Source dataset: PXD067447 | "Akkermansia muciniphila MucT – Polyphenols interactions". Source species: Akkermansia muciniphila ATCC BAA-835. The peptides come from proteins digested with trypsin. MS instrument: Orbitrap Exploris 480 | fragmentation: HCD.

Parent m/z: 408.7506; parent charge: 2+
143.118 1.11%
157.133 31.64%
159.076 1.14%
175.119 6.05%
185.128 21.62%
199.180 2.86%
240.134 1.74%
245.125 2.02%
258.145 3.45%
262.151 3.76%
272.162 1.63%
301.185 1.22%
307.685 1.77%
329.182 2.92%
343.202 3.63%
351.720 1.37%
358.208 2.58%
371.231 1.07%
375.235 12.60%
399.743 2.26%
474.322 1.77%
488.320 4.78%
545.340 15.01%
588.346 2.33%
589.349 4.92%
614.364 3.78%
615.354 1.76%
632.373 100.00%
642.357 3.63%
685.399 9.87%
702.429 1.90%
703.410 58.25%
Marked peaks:
632.373 y6
703.410 y7
157.133 a2
185.128 b2
545.340 y5
375.235 y3
685.399 y7-H2O
175.119 y1
488.320 y4
614.364 y6-H2O
262.151 y2
343.202 y7-H2O(2+)
258.145 int SGI
329.182 b4
358.208 y3-NH3
399.743 prec-H2O(2+)
245.125 y2-NH3
307.685 y6-H2O(2+)
240.134 int SGI-H2O
272.162 b3
301.185 a4
159.076 int AS
371.231 int SGII
Proposed peptides:
- IASGIISR | 99%
Modified residues: none
Molecular formula: C35H65N11O11
Calculated monoisotopic mass: 815.4865 Da
Precursor mass error: +0.2 ppm
Intensity explained: 93%
Cleavages seen: 7 of 7
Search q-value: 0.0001
Precursor neutral mass: 815.487 Da
Order not shown by the fragments: none